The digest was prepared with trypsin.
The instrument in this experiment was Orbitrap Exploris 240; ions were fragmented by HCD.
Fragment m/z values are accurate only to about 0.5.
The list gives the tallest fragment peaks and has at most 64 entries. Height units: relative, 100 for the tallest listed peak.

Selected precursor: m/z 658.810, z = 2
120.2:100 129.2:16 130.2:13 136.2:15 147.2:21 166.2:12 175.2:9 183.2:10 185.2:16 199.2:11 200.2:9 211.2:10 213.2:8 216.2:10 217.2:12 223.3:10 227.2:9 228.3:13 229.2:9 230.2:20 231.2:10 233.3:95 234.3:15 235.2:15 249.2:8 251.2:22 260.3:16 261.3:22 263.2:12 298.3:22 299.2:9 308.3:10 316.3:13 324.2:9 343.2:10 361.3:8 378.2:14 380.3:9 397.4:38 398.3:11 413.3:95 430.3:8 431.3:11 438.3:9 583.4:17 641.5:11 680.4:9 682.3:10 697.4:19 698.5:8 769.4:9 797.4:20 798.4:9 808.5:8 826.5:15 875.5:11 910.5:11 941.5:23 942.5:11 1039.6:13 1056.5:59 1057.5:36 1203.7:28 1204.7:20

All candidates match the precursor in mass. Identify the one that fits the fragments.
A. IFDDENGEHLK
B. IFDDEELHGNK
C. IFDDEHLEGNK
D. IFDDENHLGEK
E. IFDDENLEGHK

Chosen: A (IFDDENGEHLK).

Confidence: very high
Fragment assignments: 120.2 is immonium F | 129.2 is y(1)-H2O | 147.2 is y(1) | 233.3 is a(2) | 260.3 is y(2) | 261.3 is b(2) | 397.4 is y(3) | 398.3 is y(3) 13C | 583.4 is y(5) | 680.4 is y(6)-NH3 | 697.4 is y(6) | 698.5 is y(6) 13C | 808.5 is y(7)-H2O | 826.5 is y(7) | 941.5 is y(8) | 942.5 is y(8) 13C | 1039.6 is y(9)-NH3 or b(9)-H2O | 1056.5 is y(9) | 1203.7 is y(10) | 1204.7 is y(10) 13C